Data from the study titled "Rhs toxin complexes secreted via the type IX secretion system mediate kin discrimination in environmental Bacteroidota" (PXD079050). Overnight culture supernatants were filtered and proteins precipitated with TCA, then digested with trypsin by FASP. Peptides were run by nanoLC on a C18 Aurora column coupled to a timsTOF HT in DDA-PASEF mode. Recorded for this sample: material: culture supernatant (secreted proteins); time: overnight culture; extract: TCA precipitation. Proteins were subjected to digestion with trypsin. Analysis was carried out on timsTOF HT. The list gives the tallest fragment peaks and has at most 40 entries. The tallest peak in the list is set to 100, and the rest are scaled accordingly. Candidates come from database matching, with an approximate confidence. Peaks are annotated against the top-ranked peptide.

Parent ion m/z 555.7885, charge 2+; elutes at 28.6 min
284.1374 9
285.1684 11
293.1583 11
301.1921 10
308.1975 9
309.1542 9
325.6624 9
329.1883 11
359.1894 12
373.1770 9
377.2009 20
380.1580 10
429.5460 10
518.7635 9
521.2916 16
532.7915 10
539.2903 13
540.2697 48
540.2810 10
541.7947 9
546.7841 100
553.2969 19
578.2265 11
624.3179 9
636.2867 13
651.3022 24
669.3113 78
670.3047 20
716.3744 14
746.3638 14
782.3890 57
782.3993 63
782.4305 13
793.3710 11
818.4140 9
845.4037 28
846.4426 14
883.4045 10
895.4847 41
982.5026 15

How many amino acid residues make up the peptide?
A total of 9 residues.

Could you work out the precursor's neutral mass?
With 1.00728 as the proton mass, (m/z − 1.00728) × 2 = 1109.562 Da.

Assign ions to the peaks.
a3 (301.19), b3 (329.19), y3-H2O (359.19), y3 (377.20), y4 (540.27), precursor-H2O++ (546.78), b5-H2O (553.30), y5-H2O (651.30), y5 (669.31), b6-H2O (716.37), y6 (782.39), b7-H2O (845.40), y7 (895.48), y8 (982.50)

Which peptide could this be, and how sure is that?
{"QSIIEYETK": "99%"}

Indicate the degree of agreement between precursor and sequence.
The deviation from the calculated m/z of 555.7875 is +1.8 ppm.

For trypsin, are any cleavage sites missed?
The peptide contains none.

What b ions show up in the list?
b3.